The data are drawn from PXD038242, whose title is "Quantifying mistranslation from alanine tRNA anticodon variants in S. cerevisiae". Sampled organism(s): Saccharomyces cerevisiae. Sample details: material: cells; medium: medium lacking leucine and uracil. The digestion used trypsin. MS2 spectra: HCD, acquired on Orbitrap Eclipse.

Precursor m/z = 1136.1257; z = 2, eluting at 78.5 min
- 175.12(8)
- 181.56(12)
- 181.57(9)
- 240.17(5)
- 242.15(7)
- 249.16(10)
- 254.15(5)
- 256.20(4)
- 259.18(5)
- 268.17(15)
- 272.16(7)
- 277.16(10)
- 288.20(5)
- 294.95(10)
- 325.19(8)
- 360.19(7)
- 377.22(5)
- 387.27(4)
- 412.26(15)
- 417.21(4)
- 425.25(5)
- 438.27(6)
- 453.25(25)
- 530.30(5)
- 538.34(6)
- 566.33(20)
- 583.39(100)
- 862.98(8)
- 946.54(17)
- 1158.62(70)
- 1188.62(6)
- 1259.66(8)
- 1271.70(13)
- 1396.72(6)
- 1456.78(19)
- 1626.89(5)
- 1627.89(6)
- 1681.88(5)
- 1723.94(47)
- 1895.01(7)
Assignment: IYTK(+42.01)PK(+42.01)GQIPDFTDPVVLR (prob. 90%)
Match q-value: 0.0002
Protein: Ribosome-interacting GTPase 1 (RBG1, P39729)
Protein positions: 296-314
Protein's organism: Saccharomyces cerevisiae
Fragment assignments: [(175.12, "y1"), (288.20, "y2"), (387.27, "y3"), (583.39, "y5"), (946.54, "y8"), (1158.62, "y10"), (1271.70, "y11"), (1456.78, "y13"), (1626.89, "y14"), (1723.94, "y15"), (277.16, "b2"), (360.19, "b3-18"), (530.30, "b4-18"), (249.16, "a2"), (240.17, "K(+42.01)P-28 internal"), (242.15, "QI internal"), (254.15, "TK(+42.01)-18 internal"), (268.17, "K(+42.01)P internal"), (272.16, "TK(+42.01) internal"), (325.19, "PK(+42.01)G internal"), (438.27, "K(+42.01)PK(+42.01) internal"), (453.25, "PK(+42.01)GQ internal"), (566.33, "PK(+42.01)GQI internal"), (1627.89, "y14 isotope")]